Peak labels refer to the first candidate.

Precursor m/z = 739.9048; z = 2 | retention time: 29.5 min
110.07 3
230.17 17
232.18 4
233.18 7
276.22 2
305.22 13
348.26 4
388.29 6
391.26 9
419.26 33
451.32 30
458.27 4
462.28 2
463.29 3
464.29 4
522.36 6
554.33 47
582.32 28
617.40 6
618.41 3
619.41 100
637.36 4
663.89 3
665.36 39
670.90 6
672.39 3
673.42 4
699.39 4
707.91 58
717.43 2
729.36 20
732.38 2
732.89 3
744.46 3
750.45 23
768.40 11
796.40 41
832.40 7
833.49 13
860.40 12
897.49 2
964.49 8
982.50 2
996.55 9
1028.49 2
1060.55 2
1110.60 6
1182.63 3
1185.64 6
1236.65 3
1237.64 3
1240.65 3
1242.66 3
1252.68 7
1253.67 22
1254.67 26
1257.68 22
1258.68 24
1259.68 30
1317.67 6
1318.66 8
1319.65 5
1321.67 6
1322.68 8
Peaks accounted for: intact tag at 305.22 | a1 at 391.26 | b1 at 419.26 | y1 at 451.32 | y2 at 522.36 | a2 at 554.33 | b2 at 582.32 | y3 at 619.41 | b3-CH4SO at 665.36 | precursor-CH4SO++ at 707.91 | b3 at 729.36 | y4 at 750.45 | b4-CH4SO at 796.40 | a4 at 832.40 | y5-CH4SO at 833.49 | b4 at 860.40 | y5 at 897.49 | b6-CH4SO at 964.49 | y6-CH4SO at 996.55 | b6 at 1028.49 | y6 at 1060.55
Rank 1: (tmtpro)-NYM(ox)MPAK(tmtpro)
Est. probability: 99%
Modifications: a TMTpro tag on the N-terminus, oxidation on M3 and a TMTpro tag on K7; Mass error: +2.2 ppm; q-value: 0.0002; Protein match: Leucine--tRNA ligase, cytoplasmic (LARS1, Q9P2J5); Order not shown by the fragments: none

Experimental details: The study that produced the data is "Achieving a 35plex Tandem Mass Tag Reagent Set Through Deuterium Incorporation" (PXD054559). Biological source: Homo sapiens. Conditions of this sample: material: cells. The protease here was trypsin. Precursor fragmentation: HCD.